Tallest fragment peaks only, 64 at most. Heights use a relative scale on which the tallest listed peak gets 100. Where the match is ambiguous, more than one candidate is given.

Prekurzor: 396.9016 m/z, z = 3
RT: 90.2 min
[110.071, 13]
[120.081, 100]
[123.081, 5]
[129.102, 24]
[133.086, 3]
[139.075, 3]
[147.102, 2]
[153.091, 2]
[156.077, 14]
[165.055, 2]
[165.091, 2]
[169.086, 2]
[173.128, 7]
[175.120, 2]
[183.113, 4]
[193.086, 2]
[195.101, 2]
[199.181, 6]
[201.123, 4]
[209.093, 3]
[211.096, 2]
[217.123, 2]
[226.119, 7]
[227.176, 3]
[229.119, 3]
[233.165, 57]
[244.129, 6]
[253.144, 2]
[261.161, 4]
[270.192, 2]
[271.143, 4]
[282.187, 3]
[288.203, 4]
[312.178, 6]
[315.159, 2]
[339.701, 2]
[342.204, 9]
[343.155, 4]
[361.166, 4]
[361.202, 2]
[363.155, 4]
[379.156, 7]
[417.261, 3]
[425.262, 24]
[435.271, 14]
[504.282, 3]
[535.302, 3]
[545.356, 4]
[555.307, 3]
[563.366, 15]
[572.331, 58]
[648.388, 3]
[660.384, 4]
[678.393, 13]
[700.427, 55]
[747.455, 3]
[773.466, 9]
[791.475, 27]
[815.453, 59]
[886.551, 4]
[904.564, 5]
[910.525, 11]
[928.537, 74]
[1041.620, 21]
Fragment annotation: 156.077 = y1 +H; 312.178 = y2 +R; 425.262 = y3 +L; 572.331 = y4 +F; 700.427 = y5 +K; 815.453 = y6 +D; 928.537 = y7 +L; 1041.620 = y8 +I; 261.161 = b2 +FI; 555.307 = y4-NH3; 342.204 = y5-NH3^2; 910.525 = y7-H2O; 233.165 = a2; 199.181 = internal IL-CO; 201.123 = internal LD-CO; 227.176 = internal IL; 229.119 = internal LD; 244.129 = internal DK; 270.192 = internal LR; 417.261 = internal FLR; 504.282 = internal LDKF; 545.356 = internal KFLR; 110.071 = imm(H); 120.081 = imm(F)
Hits:
#1 FILDKFLRH, 99%
Mods: none
Formula: C58H89N15O12
Calculated mass: 1187.6815 Da
Share of listed intensity explained: 71%
Protein match: Cytochrome P450 1B1 (CYP1B1, Q16678)
Protein positions: 271-279
Species: Homo sapiens
Residues whose order the peaks leave open: none

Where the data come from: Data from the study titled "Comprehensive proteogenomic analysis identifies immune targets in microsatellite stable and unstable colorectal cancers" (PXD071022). Species: Homo sapiens. Sample conditions: material: primary tumor tissue (colon); clinical group: colorectal adenocarcinoma; extract: HLA class I peptides (W6/32 immunoprecipitation). The peptides were analyzed without enzymatic digestion. The instrument was Orbitrap Ascend.